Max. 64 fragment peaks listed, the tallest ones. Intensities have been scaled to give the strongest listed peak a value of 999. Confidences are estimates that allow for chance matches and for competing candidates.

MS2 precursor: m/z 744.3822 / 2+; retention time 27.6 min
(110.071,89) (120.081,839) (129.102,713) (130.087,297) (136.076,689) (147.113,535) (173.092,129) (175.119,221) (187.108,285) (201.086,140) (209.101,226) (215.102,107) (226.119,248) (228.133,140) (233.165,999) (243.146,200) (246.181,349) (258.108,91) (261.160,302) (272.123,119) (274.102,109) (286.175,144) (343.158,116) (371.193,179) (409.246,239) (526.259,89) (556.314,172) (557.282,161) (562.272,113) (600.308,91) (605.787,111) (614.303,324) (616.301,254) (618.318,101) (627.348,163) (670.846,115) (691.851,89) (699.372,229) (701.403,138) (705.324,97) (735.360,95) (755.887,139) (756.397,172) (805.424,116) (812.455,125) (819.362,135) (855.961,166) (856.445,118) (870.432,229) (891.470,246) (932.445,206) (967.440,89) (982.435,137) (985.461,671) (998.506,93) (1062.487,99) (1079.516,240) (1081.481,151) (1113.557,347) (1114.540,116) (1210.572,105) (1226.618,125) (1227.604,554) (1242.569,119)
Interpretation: FINKDNEAFYVK
P(correct): 0.99
Modified residues: none | Chemical formula: C70H102N16O20 | Calculated mass: 1486.7456 Da | Cleavages seen: 11 of 11 | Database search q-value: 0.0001 | Species: Toxoplasma gondii
What each peak is: 147.113 (y1); 246.181 (y2); 409.246 (y3); 556.314 (y4); 627.348 (y5); 756.397 (y6); 870.432 (y7); 985.461 (y8); 1113.557 (y9); 557.282 (y9(2+)); 1227.604 (y10); 614.303 (y10(2+)); 670.846 (y11(2+)); 261.160 (b2); 618.318 (b5); 932.445 (b8); 1079.516 (b9); 1242.569 (b10); 129.102 (y1-H2O); 130.087 (y1-NH3); 1210.572 (y10-NH3); 605.787 (y10-NH3(2+)); 243.146 (b2-H2O); 600.308 (b5-H2O); 1062.487 (b9-NH3); 233.165 (a2); 173.092 (internal-EA-CO); 201.086 (internal-EA); 228.133 (internal-IN); 120.081 (imm(F)); 136.076 (imm(Y))

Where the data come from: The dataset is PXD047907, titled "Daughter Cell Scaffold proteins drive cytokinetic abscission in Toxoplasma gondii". Taxonomy: Toxoplasma gondii GT1. Experimental condition: material: tachyzoites. Enzymatic digestion was performed using trypsin. Spectrometer: Q Exactive.